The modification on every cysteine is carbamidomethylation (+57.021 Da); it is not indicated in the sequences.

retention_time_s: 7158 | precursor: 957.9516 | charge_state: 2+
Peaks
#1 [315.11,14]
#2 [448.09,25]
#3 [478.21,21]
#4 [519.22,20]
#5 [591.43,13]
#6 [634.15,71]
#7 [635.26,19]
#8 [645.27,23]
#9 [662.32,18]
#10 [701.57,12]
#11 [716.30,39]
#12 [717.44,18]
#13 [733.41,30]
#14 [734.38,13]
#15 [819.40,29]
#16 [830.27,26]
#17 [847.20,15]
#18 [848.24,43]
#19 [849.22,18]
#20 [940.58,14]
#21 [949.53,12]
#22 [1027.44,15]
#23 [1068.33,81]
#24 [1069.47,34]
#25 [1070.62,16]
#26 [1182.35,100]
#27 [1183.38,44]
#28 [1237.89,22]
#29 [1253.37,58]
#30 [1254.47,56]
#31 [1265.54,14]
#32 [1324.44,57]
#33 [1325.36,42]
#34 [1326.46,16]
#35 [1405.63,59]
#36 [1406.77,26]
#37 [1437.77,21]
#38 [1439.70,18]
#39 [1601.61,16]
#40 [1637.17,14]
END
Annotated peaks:
* 315.11 = b3
* 448.09 = y3
* 478.21 = b4
* 519.22 = y4
* 591.43 = b5 or y10++
* 634.15 = y5
* 635.26 = y5 iso1
* 645.27 = b6-NH3
* 662.32 = b6
* 716.30 = b7-NH3
* 717.44 = b7-NH3 iso1
* 733.41 = b7 or y6
* 819.40 = a8
* 830.27 = b8-NH3 or y7-H2O
* 847.20 = b8
* 848.24 = y7
* 849.22 = y7 iso1
* 1068.33 = y9
* 1069.47 = y9 iso1
* 1182.35 = y10
* 1183.38 = y10 iso1
* 1253.37 = y11
* 1254.47 = y11 iso1
* 1324.44 = y12
* 1325.36 = y12 iso1
* 1437.77 = y13
Match: NSLYLAANGYDVDAWDK (confidence 0.99)
Modifications: none; Elemental formula: C86H123N21O29; Monoisotopic mass: 1913.8796 Da; Precursor error: +4.7 ppm; Explained intensity: 78%; Bond coverage: 10 of 16; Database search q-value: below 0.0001; Order not fixed by the main ion series: N1-L3, G9-Y10, D11-V12, W15-K17

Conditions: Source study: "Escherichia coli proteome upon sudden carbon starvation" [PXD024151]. organism=Escherichia coli. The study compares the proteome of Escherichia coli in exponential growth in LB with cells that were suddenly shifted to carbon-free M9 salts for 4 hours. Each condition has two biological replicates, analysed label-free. Conditions of this sample: material: cells. The proteins were cleaved with trypsin. Acquired on LTQ Orbitrap Elite with CID. MS2 resolution: low (0.5 m/z tolerance).